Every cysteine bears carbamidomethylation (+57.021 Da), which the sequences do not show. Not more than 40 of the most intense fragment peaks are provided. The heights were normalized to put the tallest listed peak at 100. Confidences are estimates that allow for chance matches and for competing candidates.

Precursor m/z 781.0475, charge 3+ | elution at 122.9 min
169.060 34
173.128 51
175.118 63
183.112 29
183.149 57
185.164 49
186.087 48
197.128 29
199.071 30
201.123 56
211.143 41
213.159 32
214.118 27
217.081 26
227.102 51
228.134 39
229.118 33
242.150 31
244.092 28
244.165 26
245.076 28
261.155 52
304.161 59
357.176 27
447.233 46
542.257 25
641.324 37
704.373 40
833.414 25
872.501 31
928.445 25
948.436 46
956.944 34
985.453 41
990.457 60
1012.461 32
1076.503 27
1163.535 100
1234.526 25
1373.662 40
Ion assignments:
y10: 1163.535
y2: 261.155
b2: 186.087
y3: 447.233
y8: 948.436
y6: 704.373
y12: 1373.662
b6: 641.324
b2-NH3: 169.060
internal QDL: 357.176
y9: 1076.503
y7: 833.414
b5: 542.257
Candidate sequences: {"GQQDLVVNNPLSQDEGSLWNK": "fairly high"}
Mods: none
Calculated mass: 2340.1346 Da
Error: -5.9 ppm
Cleavages seen: 11 of 20
Measured neutral mass: 2340.121 Da
Order taken from the database: G1-Q2, Q3-L5, V7-N9, P10-L11, G16-L18, N20-K21

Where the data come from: The sample under study is from Sparus aurata. Digestion: trypsin. Recorded on Q Exactive.